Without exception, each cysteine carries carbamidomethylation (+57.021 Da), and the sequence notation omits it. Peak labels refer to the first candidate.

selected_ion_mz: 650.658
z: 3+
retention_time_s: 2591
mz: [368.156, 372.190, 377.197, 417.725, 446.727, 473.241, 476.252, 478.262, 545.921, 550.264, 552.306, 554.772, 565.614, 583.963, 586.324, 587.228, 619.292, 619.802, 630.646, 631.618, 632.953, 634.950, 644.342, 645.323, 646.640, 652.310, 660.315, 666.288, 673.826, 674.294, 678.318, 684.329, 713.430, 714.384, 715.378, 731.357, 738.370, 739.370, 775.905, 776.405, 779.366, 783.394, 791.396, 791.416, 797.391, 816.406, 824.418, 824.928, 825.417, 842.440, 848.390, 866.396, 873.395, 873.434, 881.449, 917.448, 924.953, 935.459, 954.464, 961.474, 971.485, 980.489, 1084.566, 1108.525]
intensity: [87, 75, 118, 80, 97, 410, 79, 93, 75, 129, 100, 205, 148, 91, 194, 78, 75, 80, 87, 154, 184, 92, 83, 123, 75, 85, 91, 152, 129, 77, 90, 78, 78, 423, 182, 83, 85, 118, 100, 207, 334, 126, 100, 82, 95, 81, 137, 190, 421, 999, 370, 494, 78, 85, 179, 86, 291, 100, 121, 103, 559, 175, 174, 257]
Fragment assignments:
473.241: y3+ +YYK
586.324: y4+ +I
714.384: y5+ +Q
842.440: y6+ +Q
971.485: y7+ +E
1084.566: y8+ +L
775.905: y12++
824.418: y13++ +P
881.449: y14++ +N
924.953: y15++ +S
666.288: b6+
779.366: b7+ +L
866.396: b8+ +S
1108.525: b10+ +LE
554.772: b10++
739.370: b13++ +QQI
825.417: y6-NH3+
954.464: y7-NH3+
848.390: b8-H2O+
961.474: b9-H2O+
673.826: b12-H2O++
First choice: TSNPHELSLEQQIYYK
Certainty: 0.99
Elemental formula: C87H132N22O29
Calculated mass: 1948.9531 Da
Intensity explained: 58%
Backbone bonds with an ion: 12 of 15
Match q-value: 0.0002
Neutral mass: 1948.952 Da
Residues the ladder does not order: H5-E6, Y14-K16

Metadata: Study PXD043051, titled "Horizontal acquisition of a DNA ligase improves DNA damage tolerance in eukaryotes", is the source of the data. The sample was sourced from Adineta vaga. Sample details: material: whole animal soluble protein extract. Protease: trypsin. What were the spectra measured on? timsTOF Pro.